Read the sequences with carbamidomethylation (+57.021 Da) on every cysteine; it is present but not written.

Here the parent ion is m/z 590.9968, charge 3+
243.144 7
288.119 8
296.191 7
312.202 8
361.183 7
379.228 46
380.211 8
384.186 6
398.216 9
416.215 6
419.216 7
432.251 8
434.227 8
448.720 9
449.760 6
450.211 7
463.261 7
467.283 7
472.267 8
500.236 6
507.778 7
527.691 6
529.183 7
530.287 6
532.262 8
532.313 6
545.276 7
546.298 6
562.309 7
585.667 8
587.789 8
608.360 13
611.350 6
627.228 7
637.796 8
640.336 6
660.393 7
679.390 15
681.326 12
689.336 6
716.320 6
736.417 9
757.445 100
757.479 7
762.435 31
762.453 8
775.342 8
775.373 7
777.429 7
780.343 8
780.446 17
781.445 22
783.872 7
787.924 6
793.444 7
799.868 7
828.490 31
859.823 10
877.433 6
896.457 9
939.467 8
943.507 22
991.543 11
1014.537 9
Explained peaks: 288.119 internal-SAE, 379.228 y7++, 380.211 b3-H2O, 398.216 b3, 416.215 y4-H2O, 434.227 y4, 507.778 b9++, 530.287 y5-NH3, 546.298 internal-PLATY, 608.360 b5, 660.393 y6, 679.390 b6, 757.445 y7, 762.435 b7-H2O, 780.446 b7, 828.490 y8, 943.507 b8, 991.543 y9, 1014.537 b9
Top hit: IHFPLATYAPIISAEK [99%]
Theoretical neutral mass: 1769.9716 Da
Precursor mass error: -1.7 ppm
Share of listed intensity explained: 51%
Neutral mass: 1769.969 Da

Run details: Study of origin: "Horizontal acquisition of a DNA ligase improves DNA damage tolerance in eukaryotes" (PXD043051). Organism of origin: Adineta vaga. Sample conditions: material: whole animal soluble protein extract. Protease for the digest: trypsin. Recorded on timsTOF Pro.